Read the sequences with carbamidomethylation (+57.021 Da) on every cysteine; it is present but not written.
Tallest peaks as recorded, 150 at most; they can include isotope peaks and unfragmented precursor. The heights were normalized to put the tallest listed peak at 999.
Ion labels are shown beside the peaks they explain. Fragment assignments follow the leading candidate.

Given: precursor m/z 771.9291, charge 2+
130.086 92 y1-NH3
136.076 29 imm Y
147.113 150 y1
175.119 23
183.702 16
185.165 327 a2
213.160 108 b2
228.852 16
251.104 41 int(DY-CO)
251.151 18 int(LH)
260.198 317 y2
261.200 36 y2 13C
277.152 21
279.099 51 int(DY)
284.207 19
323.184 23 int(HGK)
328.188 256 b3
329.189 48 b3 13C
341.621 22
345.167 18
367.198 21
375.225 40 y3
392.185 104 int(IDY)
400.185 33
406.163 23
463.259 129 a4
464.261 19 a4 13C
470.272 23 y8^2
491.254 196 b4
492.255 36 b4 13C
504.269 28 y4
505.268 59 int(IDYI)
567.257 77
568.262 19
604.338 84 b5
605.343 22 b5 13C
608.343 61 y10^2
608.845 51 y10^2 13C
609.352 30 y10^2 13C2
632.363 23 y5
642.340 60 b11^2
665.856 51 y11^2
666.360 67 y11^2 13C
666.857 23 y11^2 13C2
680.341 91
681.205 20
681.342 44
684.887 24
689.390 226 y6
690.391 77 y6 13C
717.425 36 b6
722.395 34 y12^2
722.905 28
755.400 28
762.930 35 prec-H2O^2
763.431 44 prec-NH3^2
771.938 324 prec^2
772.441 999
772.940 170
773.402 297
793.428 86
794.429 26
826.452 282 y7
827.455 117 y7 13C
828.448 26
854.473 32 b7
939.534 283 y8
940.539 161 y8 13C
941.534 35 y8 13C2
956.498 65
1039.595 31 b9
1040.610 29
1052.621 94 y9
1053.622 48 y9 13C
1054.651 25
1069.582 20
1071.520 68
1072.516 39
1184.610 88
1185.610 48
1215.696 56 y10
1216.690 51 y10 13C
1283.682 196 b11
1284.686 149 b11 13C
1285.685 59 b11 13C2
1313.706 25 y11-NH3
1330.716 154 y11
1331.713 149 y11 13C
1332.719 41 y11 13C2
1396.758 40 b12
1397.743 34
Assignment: VIDYILHGKEDIK, 99%
Modifications: none; Formula: C71H115N17O21; Monoisotopic mass: 1541.8453 Da; Explained intensity: 68%; Cleavages seen: 12 of 12; Source protein: Rod cGMP-specific 3',5'-cyclic phosphodiesterase subunit alpha (PDE6A, P16499); Protein's organism: Homo sapiens; Precursor neutral mass: 1541.844 Da; Stretches of unproven order: none

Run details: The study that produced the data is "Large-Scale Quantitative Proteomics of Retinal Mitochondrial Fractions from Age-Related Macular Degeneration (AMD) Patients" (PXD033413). organism=Homo sapiens. Recorded for this sample: material: retinal pigment epithelium, organelle-enriched fraction; clinical group: early AMD (Minnesota Grading System stage 2). Proteolytic enzyme: trypsin. Acquisition instrument: Orbitrap Fusion Lumos.